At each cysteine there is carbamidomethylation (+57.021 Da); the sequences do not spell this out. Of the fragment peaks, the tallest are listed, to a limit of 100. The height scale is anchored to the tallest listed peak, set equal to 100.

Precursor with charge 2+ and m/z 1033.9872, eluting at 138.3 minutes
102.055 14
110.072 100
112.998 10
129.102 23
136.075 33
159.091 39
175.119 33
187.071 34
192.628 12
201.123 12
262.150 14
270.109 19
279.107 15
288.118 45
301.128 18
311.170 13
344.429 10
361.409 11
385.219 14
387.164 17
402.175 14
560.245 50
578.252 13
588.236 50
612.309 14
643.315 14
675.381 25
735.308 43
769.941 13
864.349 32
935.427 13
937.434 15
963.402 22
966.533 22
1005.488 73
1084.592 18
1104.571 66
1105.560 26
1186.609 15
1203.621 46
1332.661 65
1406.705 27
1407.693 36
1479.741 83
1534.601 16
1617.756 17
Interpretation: GETYHFEVVSNESAAAISR
Conf.: 0.99
PTMs: none
Theoretical neutral mass: 2065.9705 Da
Matched intensity: 70%
Backbone bonds with an ion: 10 of 18
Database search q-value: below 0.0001
Taxon: Bordetella bronchiseptica
Observed mass: 2065.960 Da
Order not shown by the fragments: G1-E2, Y4-H5, S10-E12, S13-I17
Annotated peaks: imm. E (102.055); imm. H (110.072); imm. Y (136.075); y(1) (175.119); b(2) (187.071); int. IS (201.123); y(2) (262.150); b(3)-H2O (270.109); b(3) (288.118); int. YH (301.128); int. TYH (402.175); a(5) (560.245); b(5) (588.236); y(7) (675.381); b(6) (735.308); b(7) (864.349); a(8) (935.427); b(8) (963.402); y(10) (1005.488); y(11) (1104.571); y(12)-NH3 (1186.609); y(12) (1203.621); y(13) (1332.661); y(14) (1479.741)

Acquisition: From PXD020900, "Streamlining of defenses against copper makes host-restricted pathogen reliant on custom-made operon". The sample was obtained from Bordetella bronchiseptica. The sample: material: cells; medium: Stainer-Scholte medium. The sample was digested using trypsin. Spectra from Q Exactive.